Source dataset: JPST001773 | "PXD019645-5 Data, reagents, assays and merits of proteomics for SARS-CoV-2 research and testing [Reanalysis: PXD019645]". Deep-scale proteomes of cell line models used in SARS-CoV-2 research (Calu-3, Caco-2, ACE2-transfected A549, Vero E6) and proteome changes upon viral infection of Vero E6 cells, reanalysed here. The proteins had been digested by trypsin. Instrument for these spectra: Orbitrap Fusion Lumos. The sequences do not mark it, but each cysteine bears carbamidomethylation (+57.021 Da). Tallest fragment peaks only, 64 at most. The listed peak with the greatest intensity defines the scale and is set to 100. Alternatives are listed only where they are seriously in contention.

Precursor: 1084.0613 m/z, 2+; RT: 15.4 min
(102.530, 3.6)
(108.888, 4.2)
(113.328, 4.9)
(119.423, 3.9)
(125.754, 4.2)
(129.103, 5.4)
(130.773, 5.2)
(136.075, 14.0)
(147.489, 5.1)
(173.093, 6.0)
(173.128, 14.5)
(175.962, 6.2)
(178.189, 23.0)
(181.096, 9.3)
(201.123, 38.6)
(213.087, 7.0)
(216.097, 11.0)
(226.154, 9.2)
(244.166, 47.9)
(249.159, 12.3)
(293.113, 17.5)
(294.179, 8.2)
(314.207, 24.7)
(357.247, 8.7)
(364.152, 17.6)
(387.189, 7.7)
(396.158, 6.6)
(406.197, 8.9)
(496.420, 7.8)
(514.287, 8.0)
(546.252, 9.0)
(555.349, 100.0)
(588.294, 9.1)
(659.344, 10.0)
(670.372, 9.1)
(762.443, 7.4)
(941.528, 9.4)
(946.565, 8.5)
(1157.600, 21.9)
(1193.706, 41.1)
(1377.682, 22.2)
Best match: SLLYEAIGYSETAVDPTLPK, fairly high, 90%
Calculated monoisotopic mass: 2166.1096 Da | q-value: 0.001 | Observed mass: 2166.108 Da | Order not shown by the fragments: S1-L2, Y4-I7, G8-Y9, S10-E11, T12-V14, P16-T17, P19-K20
Labelled peaks:
| m/z | ion |
|---|---|
| 129.103 | y(1)-H2O |
| 136.075 | imm(Y) |
| 173.093 | int TA |
| 173.128 | a(2) |
| 201.123 | b(2) |
| 213.087 | int DP |
| 226.154 | y(2)-H2O |
| 244.166 | y(2) |
| 293.113 | int YE |
| 314.207 | b(3) |
| 357.247 | y(3) |
| 364.152 | int YEA |
| 387.189 | int TAVD |
| 406.197 | int LYE |
| 555.349 | y(5) |
| 588.294 | b(5)-H2O |
| 659.344 | b(6)-H2O |
| 670.372 | y(6) |
| 941.528 | y(9) |
| 1157.600 | y(11) |
| 1377.682 | y(13) |